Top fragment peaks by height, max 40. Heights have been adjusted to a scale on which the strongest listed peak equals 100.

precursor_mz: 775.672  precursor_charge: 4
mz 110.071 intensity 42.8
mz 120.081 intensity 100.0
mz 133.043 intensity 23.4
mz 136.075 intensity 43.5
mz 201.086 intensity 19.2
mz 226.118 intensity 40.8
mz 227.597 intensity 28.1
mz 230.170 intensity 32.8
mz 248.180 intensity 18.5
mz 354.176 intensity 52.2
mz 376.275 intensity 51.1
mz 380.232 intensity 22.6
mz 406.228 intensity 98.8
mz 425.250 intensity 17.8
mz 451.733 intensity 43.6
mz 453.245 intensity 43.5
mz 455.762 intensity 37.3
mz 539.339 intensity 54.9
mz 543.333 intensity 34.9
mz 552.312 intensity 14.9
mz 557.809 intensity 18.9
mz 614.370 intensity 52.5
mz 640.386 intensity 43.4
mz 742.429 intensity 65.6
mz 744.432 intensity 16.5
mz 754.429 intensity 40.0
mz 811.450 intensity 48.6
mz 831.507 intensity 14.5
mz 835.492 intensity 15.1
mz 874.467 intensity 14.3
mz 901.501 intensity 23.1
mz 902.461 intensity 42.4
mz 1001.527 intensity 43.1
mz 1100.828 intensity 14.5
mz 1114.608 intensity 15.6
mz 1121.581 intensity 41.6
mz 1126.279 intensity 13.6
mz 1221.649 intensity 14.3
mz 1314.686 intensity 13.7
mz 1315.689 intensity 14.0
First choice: (tmt)-EALAQC(cam)VLAEIPQQVVGYFNTYK(tmt) - 0.99
Bonds covered: 13 of 22
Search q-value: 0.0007
Protein's organism: Mus musculus
Marked peaks: 376.275 y(1)+ +K(tmt); 539.339 y(2)+ +Y; 640.386 y(3)+ +T; 754.429 y(4)+ +N; 901.501 y(5)+ +F; 1121.581 y(7)+ +GY; 543.333 b(3)+ +(tmt)-EAL; 614.370 b(4)+ +A; 742.429 b(5)+ +Q; 902.461 b(6)+ +C(cam); 1001.527 b(7)+ +V; 1114.608 b(8)+ +L; 1314.686 b(10)+ +AE; 874.467 a(6)+; 201.086 internal AE; 226.118 internal PQ; 354.176 internal PQQ; 453.245 internal PQQV; 552.312 internal PQQVV; 120.081 Imm-F; 133.043 Imm-C(cam); 136.075 Imm-Y; 230.170 whole tag; 1315.689 b(10)+ isotope

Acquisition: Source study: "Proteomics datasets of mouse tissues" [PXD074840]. This sample is of Mus musculus origin. Sample conditions: strain: C57BL/6N; sex: male and female mixed in TMT set. The digest was prepared with trypsin. Recorded with HCD fragmentation (instrument: Orbitrap Exploris 240).